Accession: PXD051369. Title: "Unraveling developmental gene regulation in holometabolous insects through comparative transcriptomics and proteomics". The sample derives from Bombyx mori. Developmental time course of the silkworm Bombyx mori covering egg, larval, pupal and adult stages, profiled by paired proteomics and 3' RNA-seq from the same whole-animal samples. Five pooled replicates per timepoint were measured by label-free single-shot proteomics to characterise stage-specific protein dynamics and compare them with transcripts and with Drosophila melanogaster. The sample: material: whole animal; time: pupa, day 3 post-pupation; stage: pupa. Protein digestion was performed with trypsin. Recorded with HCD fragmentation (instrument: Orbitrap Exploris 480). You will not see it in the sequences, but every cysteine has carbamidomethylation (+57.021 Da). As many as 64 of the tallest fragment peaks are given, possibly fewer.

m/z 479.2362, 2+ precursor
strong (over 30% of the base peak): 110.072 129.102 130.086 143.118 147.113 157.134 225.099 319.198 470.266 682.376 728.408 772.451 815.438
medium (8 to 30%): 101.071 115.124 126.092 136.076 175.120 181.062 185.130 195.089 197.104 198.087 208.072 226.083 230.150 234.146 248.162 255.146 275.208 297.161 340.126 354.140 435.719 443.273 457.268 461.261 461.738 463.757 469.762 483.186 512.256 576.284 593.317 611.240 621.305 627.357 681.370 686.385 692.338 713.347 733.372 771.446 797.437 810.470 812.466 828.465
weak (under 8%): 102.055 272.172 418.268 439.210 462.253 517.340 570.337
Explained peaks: 101.07 = Imm-Q | 102.06 = Imm-E | 110.07 = Imm-H | 129.10 = y1-H2O | 130.09 = y1-NH3 | 147.11 = y1 | 197.10 = a2 | 225.10 = b2 | 234.15 = y2 | 354.14 = b3 | 435.72 = y7(2+) | 483.19 = b4 | 611.24 = b5 | 733.37 = y6
Match: SHEEQISK [almost certain]
Formula: C39H64N12O16 | Error: +1.6 ppm | Matched intensity: 36% | Bond coverage: 7 of 7 | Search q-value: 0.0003 | Measured neutral mass: 956.458 Da